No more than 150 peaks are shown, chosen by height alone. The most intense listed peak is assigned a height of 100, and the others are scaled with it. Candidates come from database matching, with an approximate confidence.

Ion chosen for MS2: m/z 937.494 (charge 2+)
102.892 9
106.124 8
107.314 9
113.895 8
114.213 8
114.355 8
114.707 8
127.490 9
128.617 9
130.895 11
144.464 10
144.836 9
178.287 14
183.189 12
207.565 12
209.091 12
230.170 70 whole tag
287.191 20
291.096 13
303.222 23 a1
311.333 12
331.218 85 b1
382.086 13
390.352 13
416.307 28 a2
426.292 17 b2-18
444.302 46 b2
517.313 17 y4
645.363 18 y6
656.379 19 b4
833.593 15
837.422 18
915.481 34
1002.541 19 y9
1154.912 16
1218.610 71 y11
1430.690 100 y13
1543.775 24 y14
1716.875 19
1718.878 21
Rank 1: [+229.1629]-TLPDSEQTQGALQTR
Confidence: 0.90
Modifications: a TMT 6/10/11-plex tag on the N-terminus | Backbone bonds with an ion: 6 of 14 | Order taken from the database: P3-D4, S5-E6, Q7-Q9, G10-A11, L12-R15

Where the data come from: The sample analysed here came from Canis lupus familiaris. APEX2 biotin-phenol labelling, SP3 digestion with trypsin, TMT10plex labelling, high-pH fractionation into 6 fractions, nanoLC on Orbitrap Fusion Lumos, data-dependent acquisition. Recorded for this sample: strain: MDCK-II. Proteolytic enzyme: trypsin. Run on Orbitrap Fusion Lumos.